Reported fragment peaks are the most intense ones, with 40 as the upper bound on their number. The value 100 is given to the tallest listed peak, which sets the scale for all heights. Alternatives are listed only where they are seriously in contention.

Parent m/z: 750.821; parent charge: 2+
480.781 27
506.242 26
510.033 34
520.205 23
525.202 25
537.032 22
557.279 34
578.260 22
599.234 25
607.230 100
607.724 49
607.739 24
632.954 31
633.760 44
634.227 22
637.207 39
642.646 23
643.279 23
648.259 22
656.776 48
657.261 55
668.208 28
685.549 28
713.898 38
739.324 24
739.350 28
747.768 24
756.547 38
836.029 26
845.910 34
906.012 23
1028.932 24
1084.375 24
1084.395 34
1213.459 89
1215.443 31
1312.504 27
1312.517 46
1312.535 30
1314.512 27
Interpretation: PPGEAGSEEDDEVVA - weak, 60%
Annotated peaks:
480.781 27 none
506.242 26 none
510.033 34 none
520.205 23 none
525.202 25 none
537.032 22 none
557.279 34 none
578.260 22 b7-H2O
599.234 25 none
607.230 100 none
607.724 49 none
607.739 24 none
632.954 31 none
633.760 44 none
634.227 22 none
637.207 39 none
642.646 23 none
643.279 23 none
648.259 22 none
656.776 48 none
657.261 55 none
668.208 28 none
685.549 28 none
713.898 38 none
739.324 24 none
739.350 28 none
747.768 24 none
756.547 38 none
836.029 26 none
845.910 34 none
906.012 23 none
1028.932 24 none
1084.375 24 none
1084.395 34 b11
1213.459 89 b12
1215.443 31 none
1312.504 27 none
1312.517 46 b13
1312.535 30 none
1314.512 27 none

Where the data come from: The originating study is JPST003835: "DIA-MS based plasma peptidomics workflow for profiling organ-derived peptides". Sample organism: Mus musculus. Sample details: material: liver; extract: endogenous peptide extract. The spectra come from peptides that were not subjected to protease digestion. Analysis was carried out on timsTOF HT.